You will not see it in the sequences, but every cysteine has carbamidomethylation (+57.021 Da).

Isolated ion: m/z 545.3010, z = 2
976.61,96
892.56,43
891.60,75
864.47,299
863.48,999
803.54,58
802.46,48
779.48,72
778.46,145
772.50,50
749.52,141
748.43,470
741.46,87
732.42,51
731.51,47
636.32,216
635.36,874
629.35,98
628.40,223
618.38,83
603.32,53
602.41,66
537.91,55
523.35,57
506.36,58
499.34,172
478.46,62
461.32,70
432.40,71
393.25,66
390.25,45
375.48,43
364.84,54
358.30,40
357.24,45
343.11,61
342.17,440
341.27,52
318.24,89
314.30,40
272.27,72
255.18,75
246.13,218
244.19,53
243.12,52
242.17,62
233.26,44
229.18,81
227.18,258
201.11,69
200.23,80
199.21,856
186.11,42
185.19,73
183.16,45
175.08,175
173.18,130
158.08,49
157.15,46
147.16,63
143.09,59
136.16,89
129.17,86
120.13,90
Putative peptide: LIDLPYEAR, probability 99%
Modifications: none | Molecular formula: C50H80N12O15 | Error: +0.8 ppm | Backbone bonds with an ion: 6 of 8 | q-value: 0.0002 | From protein: Adenylosuccinate synthetase (purA, P57629) | Measured neutral mass: 1088.587 Da | Residues whose order the peaks leave open: P5-E7
Fragment assignments:
immonium Y 136.16
y1-18 157.15
y1-17 158.08
y1 175.08
a2 199.21
b2 227.18
y2-17 229.18
y2 246.13
a3 314.30
y5^2+ 318.24
b3 342.17
y3-18 357.24
y7^2+ 432.40
y5-17 618.38
y5 635.36
y5 isotope 636.32
y6 748.43
y6 isotope 749.52
y7 863.48
y7 isotope 864.47
y8 976.61

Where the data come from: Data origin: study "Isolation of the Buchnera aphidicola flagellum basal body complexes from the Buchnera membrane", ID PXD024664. The material is from Buchnera aphidicola str. APS (Acyrthosiphon pisum). Sample conditions: strain: APS (symbiont of Acyrthosiphon pisum); material: Buchnera cells isolated from pea aphids; host: Acyrthosiphon pisum line LSR1, 4th instar. Digestion protease: trypsin. These spectra were measured on Orbitrap Fusion. The fragment scans are low resolution (about ±0.5 m/z).